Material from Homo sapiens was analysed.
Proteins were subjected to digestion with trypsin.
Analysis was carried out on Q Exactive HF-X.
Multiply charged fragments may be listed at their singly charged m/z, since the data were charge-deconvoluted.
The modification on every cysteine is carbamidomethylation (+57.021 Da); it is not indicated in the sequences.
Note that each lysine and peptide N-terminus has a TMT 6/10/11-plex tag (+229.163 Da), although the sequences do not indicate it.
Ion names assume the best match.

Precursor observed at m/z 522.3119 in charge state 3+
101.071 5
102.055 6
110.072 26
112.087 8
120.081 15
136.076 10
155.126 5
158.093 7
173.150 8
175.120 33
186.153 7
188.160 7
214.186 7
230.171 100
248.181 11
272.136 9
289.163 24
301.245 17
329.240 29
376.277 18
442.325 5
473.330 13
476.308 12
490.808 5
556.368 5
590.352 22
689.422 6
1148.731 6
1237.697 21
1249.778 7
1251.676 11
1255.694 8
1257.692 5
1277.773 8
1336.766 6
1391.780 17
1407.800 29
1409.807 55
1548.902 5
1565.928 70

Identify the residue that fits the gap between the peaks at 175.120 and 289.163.
The peaks are 114.043 apart, matching asparagine (N) with residue mass 114.043.

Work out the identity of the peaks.
175.120 -> y1, 289.163 -> y2, 329.240 -> b1, 476.308 -> b2, 590.352 -> b3, 689.422 -> b4, 158.093 -> y1-NH3, 272.136 -> y2-NH3, 301.245 -> a1, 102.055 -> E immonium, 112.087 -> R-NH3 immonium, 120.081 -> F immonium, 230.171 -> whole tag

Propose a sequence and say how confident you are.
1. VFNVTKENR | 99%

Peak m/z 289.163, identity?
The m/z 289.163 peak is y2, meaning the last 2 residues (NR), charge 1+.

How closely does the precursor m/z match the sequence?
Taking 522.3119 as the calculated m/z, the error equals 0.0 ppm.

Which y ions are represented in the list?
y1 and y2.